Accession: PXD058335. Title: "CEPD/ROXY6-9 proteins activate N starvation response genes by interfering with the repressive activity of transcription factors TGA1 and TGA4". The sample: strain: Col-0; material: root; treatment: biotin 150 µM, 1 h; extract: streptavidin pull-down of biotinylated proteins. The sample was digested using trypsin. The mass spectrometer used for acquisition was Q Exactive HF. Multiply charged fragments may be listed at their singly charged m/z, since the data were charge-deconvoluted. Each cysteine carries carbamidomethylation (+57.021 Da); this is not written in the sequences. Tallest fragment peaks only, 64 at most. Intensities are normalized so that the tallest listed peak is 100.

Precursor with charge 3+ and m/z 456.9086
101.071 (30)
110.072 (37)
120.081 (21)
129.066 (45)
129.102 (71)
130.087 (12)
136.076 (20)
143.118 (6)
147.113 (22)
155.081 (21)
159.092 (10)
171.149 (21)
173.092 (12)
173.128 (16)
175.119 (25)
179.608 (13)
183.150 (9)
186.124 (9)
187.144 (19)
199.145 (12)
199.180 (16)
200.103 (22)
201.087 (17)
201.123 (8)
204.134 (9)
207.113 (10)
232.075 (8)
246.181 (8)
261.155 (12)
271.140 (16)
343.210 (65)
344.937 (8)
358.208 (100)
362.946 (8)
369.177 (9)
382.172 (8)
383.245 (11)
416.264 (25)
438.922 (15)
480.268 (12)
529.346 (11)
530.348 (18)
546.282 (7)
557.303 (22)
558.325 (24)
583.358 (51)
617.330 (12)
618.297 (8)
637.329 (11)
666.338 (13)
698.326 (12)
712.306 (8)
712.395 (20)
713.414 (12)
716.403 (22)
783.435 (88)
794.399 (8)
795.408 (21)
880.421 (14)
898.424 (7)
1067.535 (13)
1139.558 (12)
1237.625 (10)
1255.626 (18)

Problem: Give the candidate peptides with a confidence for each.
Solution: LSTHSGEVSLPGGK
Confidence in the match: 99%

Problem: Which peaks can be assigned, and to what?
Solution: y1 = 147.113, y2 = 204.134, y3 = 261.155, y4 = 358.208, y4++ = 179.608, y6 = 558.325, y13 = 1255.626, b2 = 201.123, b9 = 898.424, y1-H2O = 129.102, y1-NH3 = 130.087, y2-H2O = 186.124, y13-H2O = 1237.625, b9-H2O = 880.421, a2 = 173.128, imm(H) = 110.072